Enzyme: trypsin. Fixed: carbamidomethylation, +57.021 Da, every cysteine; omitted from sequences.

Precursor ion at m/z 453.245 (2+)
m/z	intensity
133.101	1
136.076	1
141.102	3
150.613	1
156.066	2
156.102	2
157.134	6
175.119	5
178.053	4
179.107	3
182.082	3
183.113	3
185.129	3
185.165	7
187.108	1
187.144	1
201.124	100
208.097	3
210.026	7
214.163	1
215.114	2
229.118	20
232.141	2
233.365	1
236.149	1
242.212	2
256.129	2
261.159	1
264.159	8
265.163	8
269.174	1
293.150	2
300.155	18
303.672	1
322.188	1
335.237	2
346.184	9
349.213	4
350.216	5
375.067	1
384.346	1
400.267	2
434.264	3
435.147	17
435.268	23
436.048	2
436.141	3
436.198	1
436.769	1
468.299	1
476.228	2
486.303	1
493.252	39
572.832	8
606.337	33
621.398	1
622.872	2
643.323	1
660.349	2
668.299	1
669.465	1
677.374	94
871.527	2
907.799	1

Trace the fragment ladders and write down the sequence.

Precursor m/z 453.245 at 2+ works out to 904.475 Da neutral mass.

y series | from C-terminus | start H2O + H+ (19.018):
y1 175.119: +156.101 = R
y2 232.141: +57.022 = G
y3 346.184: +114.043 = N
y4 493.252: +147.068 = F
y5 606.337: +113.085 = L/I
y6 677.374: +71.037 = A
Delta mass, final y ion to intact peptide (MH+): 228.11 = maybe D + L/I, or E + V, or M + P; order not shown

Start at 1.007 (a proton) and follow the b series from the N-terminus:
b2 229.118: +228.111 = maybe D + L/I, or E + V, or M + P; order not shown
b3 300.155: +71.037 = A

Together the steps give [gap 228.111]ALFNGR, with each open stretch written as its mass. L stands for leucine or isoleucine, which have the same mass.

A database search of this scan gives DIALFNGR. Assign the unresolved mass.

Gap 228.111 -> DI (228.111)
Total: 904.477 Da calculated, 904.475 Da from the precursor.

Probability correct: 99%
Fragment ions: 157.134 int IA-CO, 175.119 y1, 185.129 int IA, 201.124 a2, 215.114 y2-NH3, 229.118 b2, 232.141 y2, 261.159 int LF, 300.155 b3, 303.672 y5^2, 346.184 y3, 476.228 y4-NH3, 493.252 y4, 606.337 y5, 660.349 y6-NH3, 677.374 y6